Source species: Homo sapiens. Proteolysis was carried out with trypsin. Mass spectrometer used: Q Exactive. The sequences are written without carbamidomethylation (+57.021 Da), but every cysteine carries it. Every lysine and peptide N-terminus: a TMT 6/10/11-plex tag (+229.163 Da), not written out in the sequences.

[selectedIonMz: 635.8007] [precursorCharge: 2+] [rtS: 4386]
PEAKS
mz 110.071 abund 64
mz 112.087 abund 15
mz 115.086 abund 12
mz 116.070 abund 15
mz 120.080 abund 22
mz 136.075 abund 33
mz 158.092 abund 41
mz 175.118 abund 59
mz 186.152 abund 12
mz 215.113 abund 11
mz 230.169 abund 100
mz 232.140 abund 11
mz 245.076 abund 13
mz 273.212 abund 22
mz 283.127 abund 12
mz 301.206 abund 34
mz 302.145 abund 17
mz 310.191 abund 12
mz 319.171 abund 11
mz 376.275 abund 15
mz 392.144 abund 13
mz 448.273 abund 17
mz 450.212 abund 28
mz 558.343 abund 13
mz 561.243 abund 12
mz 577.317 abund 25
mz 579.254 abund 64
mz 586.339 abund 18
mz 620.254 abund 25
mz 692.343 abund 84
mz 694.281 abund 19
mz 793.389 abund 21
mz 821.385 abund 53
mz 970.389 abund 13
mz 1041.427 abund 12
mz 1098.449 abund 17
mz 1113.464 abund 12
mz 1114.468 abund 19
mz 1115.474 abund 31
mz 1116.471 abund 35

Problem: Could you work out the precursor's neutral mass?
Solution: 1269.587 Da, which is the difference m/z − 1.00728 multiplied by 2.

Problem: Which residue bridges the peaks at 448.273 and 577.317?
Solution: The two peaks differ by 129.044; this matches glutamate (E), residue mass 129.043.

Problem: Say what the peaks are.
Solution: 175.118 y1 +R; 232.140 y2 +G; 319.171 y3 +S; 450.212 y4 +M; 579.254 y5 +E; 694.281 y6 +D; 970.389 y8 +FE; 301.206 b1 +A; 448.273 b2 +F; 577.317 b3 +E; 692.343 b4 +D; 821.385 b5 +E; 158.092 y1-NH3; 215.113 y2-NH3; 302.145 y3-NH3; 561.243 y5-H2O; 273.212 a1; 793.389 a5; 245.076 internal ED; 392.144 internal FED; 112.087 Imm-R-NH3; 120.080 Imm-F; 230.169 intact tag

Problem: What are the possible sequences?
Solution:
1) AFEDEMSGR, probability 99%

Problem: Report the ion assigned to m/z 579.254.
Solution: The m/z 579.254 peak is y5, meaning the last 5 residues (EMSGR), charge 1+.

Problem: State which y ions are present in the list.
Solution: y1, y2, y3, y4, y5, y6 and y8.

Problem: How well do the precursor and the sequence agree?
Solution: The m/z should be 635.8004 in theory, so the error is +0.5 ppm.

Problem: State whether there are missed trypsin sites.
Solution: None present.